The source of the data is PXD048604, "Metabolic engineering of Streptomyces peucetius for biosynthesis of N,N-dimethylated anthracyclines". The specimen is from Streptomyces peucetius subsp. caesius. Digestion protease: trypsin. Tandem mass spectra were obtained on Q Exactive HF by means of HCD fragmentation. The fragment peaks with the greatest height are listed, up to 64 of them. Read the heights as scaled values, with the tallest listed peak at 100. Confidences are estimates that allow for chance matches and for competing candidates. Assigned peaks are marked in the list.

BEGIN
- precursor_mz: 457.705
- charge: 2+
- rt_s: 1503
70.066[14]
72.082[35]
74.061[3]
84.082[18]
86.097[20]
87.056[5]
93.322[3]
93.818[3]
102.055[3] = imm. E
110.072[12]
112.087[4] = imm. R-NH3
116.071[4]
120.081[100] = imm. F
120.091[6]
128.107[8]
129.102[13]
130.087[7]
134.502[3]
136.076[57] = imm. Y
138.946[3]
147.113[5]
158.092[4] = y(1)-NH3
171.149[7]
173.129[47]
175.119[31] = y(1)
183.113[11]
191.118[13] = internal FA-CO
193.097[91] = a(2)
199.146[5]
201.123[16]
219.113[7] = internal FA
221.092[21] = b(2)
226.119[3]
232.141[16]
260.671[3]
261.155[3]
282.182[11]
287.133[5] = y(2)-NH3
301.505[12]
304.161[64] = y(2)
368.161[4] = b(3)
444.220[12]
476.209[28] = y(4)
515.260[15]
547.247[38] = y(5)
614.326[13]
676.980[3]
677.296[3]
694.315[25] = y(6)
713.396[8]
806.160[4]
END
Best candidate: GYFAGDER
Assignment confidence: 99%
Molecular formula: C40H55N11O14 | Theoretical neutral mass: 913.3930 Da | Backbone bonds with an ion: 5 of 7 | Organism: Streptomyces peucetius | Measured neutral mass: 913.395 Da
Probably mixed in: VTVVAPDGR, 2+, precursor 457.26. Ions: 201.123 b(2); 232.141 y(2); 444.220 y(4); 515.260 y(5); 614.326 y(6); 713.396 y(7)